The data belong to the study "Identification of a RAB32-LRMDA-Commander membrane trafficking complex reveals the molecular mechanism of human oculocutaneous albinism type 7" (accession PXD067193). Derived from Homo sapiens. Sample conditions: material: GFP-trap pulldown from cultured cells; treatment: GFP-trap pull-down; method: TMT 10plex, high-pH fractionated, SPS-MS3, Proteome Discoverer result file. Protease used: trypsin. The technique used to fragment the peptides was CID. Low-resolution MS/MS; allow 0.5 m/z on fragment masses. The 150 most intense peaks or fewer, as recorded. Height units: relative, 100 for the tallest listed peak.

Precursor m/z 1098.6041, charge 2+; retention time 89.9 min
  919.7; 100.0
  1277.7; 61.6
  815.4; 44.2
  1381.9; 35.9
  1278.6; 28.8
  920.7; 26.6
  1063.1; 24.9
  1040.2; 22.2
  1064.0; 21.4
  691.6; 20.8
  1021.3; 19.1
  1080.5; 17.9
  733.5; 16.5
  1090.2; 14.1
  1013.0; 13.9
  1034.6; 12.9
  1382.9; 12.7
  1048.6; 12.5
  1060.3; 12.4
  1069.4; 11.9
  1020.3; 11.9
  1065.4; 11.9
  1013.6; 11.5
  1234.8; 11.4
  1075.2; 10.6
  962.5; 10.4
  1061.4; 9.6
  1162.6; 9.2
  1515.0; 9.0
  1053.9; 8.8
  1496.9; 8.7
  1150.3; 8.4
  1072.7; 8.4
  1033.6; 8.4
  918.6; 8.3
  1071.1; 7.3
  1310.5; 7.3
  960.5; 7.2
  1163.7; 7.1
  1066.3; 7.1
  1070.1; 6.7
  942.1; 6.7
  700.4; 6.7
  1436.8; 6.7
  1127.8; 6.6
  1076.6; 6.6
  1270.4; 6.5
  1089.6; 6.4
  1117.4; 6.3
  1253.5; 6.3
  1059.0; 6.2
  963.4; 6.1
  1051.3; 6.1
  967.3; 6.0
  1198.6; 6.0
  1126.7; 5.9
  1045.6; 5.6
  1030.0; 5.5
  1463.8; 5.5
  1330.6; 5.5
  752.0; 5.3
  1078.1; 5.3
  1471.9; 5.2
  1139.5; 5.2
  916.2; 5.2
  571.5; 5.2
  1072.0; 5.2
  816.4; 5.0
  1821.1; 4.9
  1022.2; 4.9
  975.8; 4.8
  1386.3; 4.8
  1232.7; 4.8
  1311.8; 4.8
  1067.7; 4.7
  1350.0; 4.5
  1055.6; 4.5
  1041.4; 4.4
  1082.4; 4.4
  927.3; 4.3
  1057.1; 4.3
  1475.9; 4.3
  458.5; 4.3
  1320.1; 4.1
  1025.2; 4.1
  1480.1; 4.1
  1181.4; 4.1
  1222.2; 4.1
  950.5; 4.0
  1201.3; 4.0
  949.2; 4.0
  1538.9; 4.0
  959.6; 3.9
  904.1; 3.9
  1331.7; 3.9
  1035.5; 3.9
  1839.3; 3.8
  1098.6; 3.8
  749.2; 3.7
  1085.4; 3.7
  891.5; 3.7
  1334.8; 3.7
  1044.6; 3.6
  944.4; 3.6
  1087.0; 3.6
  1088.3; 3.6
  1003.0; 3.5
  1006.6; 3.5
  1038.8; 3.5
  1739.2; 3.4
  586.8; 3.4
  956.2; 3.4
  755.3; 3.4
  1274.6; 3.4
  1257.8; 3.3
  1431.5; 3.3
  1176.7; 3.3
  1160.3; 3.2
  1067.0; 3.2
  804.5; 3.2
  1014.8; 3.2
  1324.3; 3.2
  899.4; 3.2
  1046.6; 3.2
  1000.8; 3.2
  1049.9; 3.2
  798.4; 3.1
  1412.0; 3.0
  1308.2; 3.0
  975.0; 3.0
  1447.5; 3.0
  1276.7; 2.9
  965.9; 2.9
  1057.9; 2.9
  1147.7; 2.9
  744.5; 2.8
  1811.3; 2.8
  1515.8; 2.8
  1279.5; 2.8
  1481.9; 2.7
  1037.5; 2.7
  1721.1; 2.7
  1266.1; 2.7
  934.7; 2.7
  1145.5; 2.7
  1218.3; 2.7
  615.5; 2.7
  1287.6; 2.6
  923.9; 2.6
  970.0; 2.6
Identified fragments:
733.5	y2
919.7	y4
1034.6	y5
1234.8	y7
1381.9	y8
691.6	y8(2+)
1496.9	y9
458.5	b2
571.5	b3
700.4	b4
815.4	b5
962.5	b6
1033.6	b7
1162.6	b8
1277.7	b9
1334.8	b10
1463.8	b11
816.4	b5 13C
920.7	y4 13C
963.4	b6 13C
1035.5	y5 13C
1278.6	b9 13C
1382.9	y8 13C
Putative peptide: (+229.16)-EVLEDFAEDGEK(+229.16)K(+229.16), 0.99
Modified residues: a TMT 6/10/11-plex tag on the N-terminus, a TMT 6/10/11-plex tag on K12 and a TMT 6/10/11-plex tag on K13; Elemental formula: C89[13C]12H161N18[15N]3O32; Precursor mass error: +0.3 ppm; Matched intensity: 38%; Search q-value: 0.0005; Source protein: Dynamin-like GTPase OPA1, mitochondrial (OPA1, O60313); Location: 912-924; Taxon: Homo sapiens; Observed mass: 2195.194 Da; Order taken from the database: E1-V2